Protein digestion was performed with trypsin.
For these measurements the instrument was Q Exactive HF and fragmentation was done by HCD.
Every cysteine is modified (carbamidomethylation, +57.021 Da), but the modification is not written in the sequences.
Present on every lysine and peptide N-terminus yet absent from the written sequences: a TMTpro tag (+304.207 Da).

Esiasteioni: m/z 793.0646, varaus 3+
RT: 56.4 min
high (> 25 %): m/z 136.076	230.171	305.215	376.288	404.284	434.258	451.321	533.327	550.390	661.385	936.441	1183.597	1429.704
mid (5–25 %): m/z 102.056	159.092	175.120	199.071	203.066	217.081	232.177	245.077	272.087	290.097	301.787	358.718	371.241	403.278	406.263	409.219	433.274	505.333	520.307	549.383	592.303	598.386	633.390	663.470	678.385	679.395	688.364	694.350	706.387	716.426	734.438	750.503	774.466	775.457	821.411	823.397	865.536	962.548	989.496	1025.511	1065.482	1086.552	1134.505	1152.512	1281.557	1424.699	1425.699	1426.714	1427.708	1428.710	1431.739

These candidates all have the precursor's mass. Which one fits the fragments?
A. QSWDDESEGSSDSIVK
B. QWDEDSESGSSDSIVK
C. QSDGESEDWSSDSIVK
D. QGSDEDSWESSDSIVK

Candidate A, QSWDDESEGSSDSIVK. Counting the matched b and y ions gives 13 for A, 9 for B, 9 for C and 9 for D.

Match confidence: 0.90
Annotated peaks: 451.321 (y1 +K), 550.390 (y2 +V), 663.470 (y3 +I), 750.503 (y4 +S), 865.536 (y5 +D), 433.274 (b1 +Q), 520.307 (b2 +S), 706.387 (b3 +W), 821.411 (b4 +D), 936.441 (b5 +D), 1065.482 (b6 +E), 1152.512 (b7 +S), 1281.557 (b8 +E), 1424.699 (y11-NH3), 1134.505 (b7-H2O), 678.385 (a3), 272.087 (int SSD-H2O), 290.097 (int SSD), 102.056 (imm E), 159.092 (imm W), 305.215 (cleaved tag), 1425.699 (y11-NH3 iso1), 1426.714 (y11-NH3 iso2), 1427.708 (y11-NH3 iso3)